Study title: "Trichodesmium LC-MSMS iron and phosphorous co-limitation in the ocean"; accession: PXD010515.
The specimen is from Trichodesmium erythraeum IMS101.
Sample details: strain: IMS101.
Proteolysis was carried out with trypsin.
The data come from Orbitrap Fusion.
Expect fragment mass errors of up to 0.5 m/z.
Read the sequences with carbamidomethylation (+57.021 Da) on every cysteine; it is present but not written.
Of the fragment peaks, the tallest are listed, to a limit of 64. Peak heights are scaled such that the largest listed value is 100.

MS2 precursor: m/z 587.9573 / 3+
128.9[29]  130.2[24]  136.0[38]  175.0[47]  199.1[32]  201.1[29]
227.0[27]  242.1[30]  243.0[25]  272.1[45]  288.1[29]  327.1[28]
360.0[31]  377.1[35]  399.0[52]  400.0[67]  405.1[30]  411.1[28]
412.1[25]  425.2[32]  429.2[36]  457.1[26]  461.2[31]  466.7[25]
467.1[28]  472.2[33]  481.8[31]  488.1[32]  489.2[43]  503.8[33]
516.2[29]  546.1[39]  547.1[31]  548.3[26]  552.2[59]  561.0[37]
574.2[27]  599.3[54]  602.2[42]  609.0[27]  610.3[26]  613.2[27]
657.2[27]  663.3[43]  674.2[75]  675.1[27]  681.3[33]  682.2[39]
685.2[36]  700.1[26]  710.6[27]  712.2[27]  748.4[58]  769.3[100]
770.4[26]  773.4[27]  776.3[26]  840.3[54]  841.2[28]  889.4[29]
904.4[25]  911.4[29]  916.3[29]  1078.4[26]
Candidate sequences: {"WTEEQIAAGLM(+15.99)QNVR": "high, 99%"}
Mass error: -0.8 ppm; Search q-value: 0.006; From protein: Glutamate--cysteine ligase, putative (Tery_0242, Q119U6); Organism: Trichodesmium erythraeum; Precursor neutral mass: 1760.850 Da
Labelled peaks:
- 175.0: y1
- 288.1: b2
- 488.1: y9²⁺
- 516.2: y4
- 546.1: b4
- 609.0: y11²⁺
- 657.2: b5-NH3
- 663.3: y5
- 674.2: b5
- 675.1: b5 isotope
- 776.3: y6
- 904.4: y8
- 911.4: b8-H2O